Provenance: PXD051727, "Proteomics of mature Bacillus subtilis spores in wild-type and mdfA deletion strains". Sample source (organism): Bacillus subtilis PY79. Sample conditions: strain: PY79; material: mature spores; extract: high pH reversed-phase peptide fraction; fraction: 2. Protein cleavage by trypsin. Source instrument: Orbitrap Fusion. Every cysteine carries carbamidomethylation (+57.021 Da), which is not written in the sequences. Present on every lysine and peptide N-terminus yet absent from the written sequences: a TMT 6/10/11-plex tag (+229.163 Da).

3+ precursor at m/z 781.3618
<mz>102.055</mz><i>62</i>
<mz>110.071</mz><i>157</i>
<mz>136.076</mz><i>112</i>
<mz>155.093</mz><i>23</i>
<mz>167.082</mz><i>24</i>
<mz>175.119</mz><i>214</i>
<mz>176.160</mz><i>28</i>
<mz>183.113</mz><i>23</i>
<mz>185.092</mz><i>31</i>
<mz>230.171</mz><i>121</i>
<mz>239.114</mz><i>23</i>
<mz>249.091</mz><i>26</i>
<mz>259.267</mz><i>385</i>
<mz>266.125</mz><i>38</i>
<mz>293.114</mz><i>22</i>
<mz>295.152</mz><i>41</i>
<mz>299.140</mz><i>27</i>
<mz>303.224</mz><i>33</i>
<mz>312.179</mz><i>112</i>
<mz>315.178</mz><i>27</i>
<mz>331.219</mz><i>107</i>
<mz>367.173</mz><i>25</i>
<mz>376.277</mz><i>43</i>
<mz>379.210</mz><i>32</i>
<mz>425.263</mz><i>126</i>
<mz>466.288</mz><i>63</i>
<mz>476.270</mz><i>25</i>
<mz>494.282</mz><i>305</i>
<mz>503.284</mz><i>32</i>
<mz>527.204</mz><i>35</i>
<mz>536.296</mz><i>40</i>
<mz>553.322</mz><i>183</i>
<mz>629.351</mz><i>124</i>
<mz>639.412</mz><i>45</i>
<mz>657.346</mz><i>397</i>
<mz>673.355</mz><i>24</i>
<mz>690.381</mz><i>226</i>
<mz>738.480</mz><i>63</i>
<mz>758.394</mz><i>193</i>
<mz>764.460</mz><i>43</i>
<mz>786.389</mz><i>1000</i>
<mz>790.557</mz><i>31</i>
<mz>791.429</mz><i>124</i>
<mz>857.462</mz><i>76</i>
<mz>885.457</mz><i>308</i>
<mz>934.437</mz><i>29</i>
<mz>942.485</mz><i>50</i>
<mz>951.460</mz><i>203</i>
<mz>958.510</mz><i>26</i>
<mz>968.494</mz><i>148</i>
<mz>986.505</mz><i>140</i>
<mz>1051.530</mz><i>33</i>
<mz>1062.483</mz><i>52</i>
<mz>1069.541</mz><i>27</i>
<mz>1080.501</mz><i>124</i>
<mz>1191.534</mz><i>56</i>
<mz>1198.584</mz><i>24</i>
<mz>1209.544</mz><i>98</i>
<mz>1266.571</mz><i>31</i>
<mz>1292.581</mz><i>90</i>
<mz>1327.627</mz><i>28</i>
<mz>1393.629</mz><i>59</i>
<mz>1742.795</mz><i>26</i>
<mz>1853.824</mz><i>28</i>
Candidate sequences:
- TYYEVTM[Oxidation]EECTHQLHR (99%)
PTMs: oxidation on M7
Precursor error: -1.5 ppm
Matched intensity: 85%
Bonds covered: 15 of 15
Source protein: Laccase (cotA, P07788)
Residues: 26-41
Precursor neutral mass: 2341.064 Da
Residues the ladder does not order: none
Identified fragments: E immonium (102.055), H immonium (110.071), Y immonium (136.076), y1 (175.119), whole tag (230.171), int TH (239.114), int TM[Oxidation] (249.091), int HQ (266.125), int YE (293.114), y2-NH3 (295.152), a1 (303.224), y2 (312.179), b1 (331.219), int THQ (367.173), int HQL (379.210), y3 (425.263), a2 (466.288), b2-H2O (476.270), b2 (494.282), int CTHQ (527.204), y4-NH3 (536.296), y4 (553.322), a3 (629.351), b3 (657.346), y5-NH3 (673.355), y5 (690.381), a4 (758.394), b4 (786.389), y6 (791.429), a5 (857.462), b5 (885.457), y7-NH3 (934.437), y7 (951.460), a6 (958.510), b6-H2O (968.494), b6 (986.505), y8-H2O (1062.483), b7-CH4SO (1069.541), y8 (1080.501), y9-H2O (1191.534), b8-CH4SO (1198.584), y9 (1209.544), y10-CH4SO (1292.581), b9-CH4SO (1327.627), y11-CH4SO (1393.629), b13-CH4SO (1853.824)